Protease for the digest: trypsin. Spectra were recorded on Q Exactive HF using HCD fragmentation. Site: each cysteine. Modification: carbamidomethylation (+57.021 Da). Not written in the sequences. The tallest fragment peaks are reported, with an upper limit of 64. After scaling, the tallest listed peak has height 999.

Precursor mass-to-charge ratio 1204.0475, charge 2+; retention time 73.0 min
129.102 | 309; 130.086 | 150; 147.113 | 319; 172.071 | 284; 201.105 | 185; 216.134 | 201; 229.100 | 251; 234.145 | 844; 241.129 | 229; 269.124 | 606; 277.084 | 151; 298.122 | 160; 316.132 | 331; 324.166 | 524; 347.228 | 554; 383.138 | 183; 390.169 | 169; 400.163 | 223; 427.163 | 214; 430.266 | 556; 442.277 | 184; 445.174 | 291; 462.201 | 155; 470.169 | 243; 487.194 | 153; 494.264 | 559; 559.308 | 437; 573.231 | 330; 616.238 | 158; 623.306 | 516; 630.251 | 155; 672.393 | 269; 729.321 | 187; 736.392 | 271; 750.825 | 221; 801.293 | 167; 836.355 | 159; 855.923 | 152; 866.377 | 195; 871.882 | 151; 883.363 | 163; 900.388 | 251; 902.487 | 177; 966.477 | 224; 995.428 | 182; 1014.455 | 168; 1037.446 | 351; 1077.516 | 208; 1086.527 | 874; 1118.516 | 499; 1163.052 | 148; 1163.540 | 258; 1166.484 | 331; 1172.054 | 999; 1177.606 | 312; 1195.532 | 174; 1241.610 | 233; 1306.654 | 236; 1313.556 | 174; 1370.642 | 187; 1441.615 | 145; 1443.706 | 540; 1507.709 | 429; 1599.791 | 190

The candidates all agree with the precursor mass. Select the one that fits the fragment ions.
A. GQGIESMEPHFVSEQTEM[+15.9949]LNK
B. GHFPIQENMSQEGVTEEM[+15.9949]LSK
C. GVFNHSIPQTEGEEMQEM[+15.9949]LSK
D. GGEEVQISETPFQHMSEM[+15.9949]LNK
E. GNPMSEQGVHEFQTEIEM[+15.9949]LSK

Candidate E.

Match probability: 99%
Ions assigned: 129.10 is y1-H2O+; 130.09 is y1-NH3+; 147.11 is y1+; 172.07 is b2+; 201.11 is internal-PM-CO; 216.13 is y2-H2O+; 229.10 is internal-PM; 234.15 is y2+; 241.13 is a3+; 269.12 is b3+; 277.08 is internal-EM[+15.9949]; 298.12 is internal-PMS-H2O; 316.13 is internal-PMS; 347.23 is y3+; 383.14 is b4-NH3+; 390.17 is internal-IEM[+15.9949]; 400.16 is b4+; 430.27 is y4-CH4SO+; 445.17 is internal-PMSE; 470.17 is b5-NH3+; 487.19 is b5+; 494.26 is y4+; 559.31 is y5-CH4SO+; 573.23 is internal-PMSEQ; 616.24 is b6+; 623.31 is y5+; 630.25 is internal-PMSEQG; 672.39 is y6-CH4SO+; 736.39 is y6+; 836.36 is b15++; 883.36 is b9-NH3+; 900.39 is b9+; 902.49 is y8-CH4SO+; 966.48 is y8+; 1037.45 is b10+; 1077.52 is y9-NH3+; 1118.52 is y19++; 1166.48 is b11+; 1172.05 is precursor-CH4SO++; 1177.61 is y10-CH4SO+; 1195.53 is precursor-NH3++; 1241.61 is y10+; 1306.65 is y11-CH4SO+; 1313.56 is b12+; 1370.64 is y11+; 1441.62 is b13+; 1443.71 is y12-CH4SO+; 1507.71 is y12+; 1599.79 is y14-CH4SO+